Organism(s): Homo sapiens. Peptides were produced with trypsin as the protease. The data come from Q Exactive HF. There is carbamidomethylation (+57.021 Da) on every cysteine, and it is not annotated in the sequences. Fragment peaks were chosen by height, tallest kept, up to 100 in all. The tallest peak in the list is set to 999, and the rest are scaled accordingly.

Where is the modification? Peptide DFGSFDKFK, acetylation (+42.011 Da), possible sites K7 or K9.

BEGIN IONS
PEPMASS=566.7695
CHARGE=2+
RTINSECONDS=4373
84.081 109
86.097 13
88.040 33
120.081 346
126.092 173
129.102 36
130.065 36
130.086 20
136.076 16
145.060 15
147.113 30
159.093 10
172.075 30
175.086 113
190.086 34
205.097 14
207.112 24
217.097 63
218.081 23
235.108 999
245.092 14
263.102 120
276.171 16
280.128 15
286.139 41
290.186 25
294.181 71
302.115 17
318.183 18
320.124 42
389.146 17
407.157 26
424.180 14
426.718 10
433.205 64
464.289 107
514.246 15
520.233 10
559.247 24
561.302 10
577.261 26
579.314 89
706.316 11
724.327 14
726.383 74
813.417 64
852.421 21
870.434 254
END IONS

K7 carries the modification: DFGSFDK(ac)FK. What is seen for y1 at 147.113 and y2 at 294.181 fits K7 and does not fit K9.

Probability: 99%
Peak labels: y1 +K at 147.113 | y2 +F at 294.181 | y3 +K(ac) at 464.289 | y4 +D at 579.314 | y5 +F at 726.383 | y6 +S at 813.417 | y7 +G at 870.434 | b2 +DF at 263.102 | b3 +G at 320.124 | b4 +S at 407.157 | y1-H2O at 129.102 | y1-NH3 at 130.086 | y2-H2O at 276.171 | y4-H2O at 561.302 | y7-H2O at 852.421 | y7-H2O^2+ at 426.718 | b2-H2O at 245.092 | b3-H2O at 302.115 | b4-H2O at 389.146 | a1 at 88.040 | a2 at 235.108 | int GS at 145.060 | int FG at 205.097 | int DK(ac) at 286.139 | int K(ac)F-CO at 290.186 | int K(ac)F at 318.183 | int FDK(ac) at 433.205 | Imm-K-NH3 at 84.081 | Imm-F at 120.081 | Imm-K(ac)-NH3 at 126.092